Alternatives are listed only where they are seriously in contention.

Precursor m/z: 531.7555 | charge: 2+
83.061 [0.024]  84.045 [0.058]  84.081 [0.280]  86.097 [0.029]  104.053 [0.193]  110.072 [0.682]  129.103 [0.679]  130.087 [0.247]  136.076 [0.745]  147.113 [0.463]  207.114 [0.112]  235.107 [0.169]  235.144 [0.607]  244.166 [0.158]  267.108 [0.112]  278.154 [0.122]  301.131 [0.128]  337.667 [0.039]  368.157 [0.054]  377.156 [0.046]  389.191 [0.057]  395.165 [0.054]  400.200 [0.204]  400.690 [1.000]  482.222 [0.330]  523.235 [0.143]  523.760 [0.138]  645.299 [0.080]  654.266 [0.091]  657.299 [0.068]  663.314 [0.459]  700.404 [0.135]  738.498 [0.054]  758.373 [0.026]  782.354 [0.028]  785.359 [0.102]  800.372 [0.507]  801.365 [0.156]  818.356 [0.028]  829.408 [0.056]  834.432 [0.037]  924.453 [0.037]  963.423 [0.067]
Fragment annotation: y1 (147.11) | y2 (278.15) | y5 (663.31) | y6 (800.37) | y6^2 (400.69) | y7^2 (482.22) | b3 (400.20) | b5 (657.30) | b6 (785.36) | y1-H2O (129.10) | y1-NH3 (130.09) | y5-H2O (645.30) | a2 (235.14) | HE internal (267.11) | YH internal (301.13) | HEQ-H2O internal (377.16) | HEQ internal (395.17) | immonium E-H2O (84.05) | immonium K-NH3 (84.08) | immonium M (104.05) | immonium H (110.07) | immonium Y (136.08)
Plausible peptides:
#1 VYHEQQMK, high
Modifications: none
Monoisotopic mass: 1061.4964 Da
Precursor error: +0.0 ppm
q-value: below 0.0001
From protein: Telomere-associated protein RIF1 (Rif1, Q6PR54)
Residues: 2308-2315
Taxon: Mus musculus
Neutral mass: 1061.496 Da
Order not fixed by the main ion series: E4-Q5

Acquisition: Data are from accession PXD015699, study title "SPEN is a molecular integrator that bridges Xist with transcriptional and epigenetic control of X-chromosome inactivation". The sample under study is from Mus musculus. The study asks how the Xist-binding protein SPEN mediates gene silencing during X-chromosome loss of activity in mouse embryos and embryonic stem cells. Proteomics after GFP-trap pull-down from nuclear extracts was used to identify protein partners of SPEN's SPOC domain. Nuclear extracts from 50 million cells, sonication and Benzonase digestion, overnight GFP-trap magnetic agarose immunoprecipitation, five washes. Recorded for this sample: material: nuclear extract; extract: GFP-trap immunoprecipitate. Peptides were generated by digestion with trypsin. The measurements used Q Exactive HF-X as the mass spectrometer and HCD for fragmentation.